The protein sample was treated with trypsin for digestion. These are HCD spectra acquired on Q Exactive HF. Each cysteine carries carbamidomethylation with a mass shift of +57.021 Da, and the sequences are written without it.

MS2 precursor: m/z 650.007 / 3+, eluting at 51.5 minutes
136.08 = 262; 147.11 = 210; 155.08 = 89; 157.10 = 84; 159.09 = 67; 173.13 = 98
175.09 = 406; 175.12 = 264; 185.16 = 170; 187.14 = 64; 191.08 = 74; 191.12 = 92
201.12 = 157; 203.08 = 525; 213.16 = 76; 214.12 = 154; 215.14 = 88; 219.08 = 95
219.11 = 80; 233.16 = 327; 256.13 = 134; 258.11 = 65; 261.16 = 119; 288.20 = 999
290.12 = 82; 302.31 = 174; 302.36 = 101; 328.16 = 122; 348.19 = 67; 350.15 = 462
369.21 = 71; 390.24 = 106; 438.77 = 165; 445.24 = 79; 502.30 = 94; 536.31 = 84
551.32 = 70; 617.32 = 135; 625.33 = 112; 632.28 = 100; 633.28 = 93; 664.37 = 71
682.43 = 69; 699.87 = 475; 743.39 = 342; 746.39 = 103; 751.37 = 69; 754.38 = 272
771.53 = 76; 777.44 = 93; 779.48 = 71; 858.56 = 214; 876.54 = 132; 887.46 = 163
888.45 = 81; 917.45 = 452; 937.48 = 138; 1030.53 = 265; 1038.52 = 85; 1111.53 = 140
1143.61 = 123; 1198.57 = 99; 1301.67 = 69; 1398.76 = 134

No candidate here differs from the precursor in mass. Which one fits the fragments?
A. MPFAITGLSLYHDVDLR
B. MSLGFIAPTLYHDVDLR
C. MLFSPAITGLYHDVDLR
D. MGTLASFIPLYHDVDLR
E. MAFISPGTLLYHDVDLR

Result: E, MAFISPGTLLYHDVDLR.

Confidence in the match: 0.99
Assignments: y1 = 175.12; y2 = 288.20; y4 = 502.30; y5 = 617.32; y6 = 754.38; y7 = 917.45; y8 = 1030.53; y9 = 1143.61; y11 = 1301.67; y12^2 = 699.87; y13^2 = 743.39; b2 = 203.08; b3 = 350.15; a2 = 175.09; internal PG = 155.08; internal IS-28 = 173.13; internal TL-28 = 187.14; internal AF-28 = 191.12; internal IS = 201.12; internal TL = 215.14; internal AF = 219.11; internal FI-28 = 233.16; internal PGT = 256.13; internal FI = 261.16; internal FIS = 348.19; internal PGTL = 369.21; imm Y = 136.08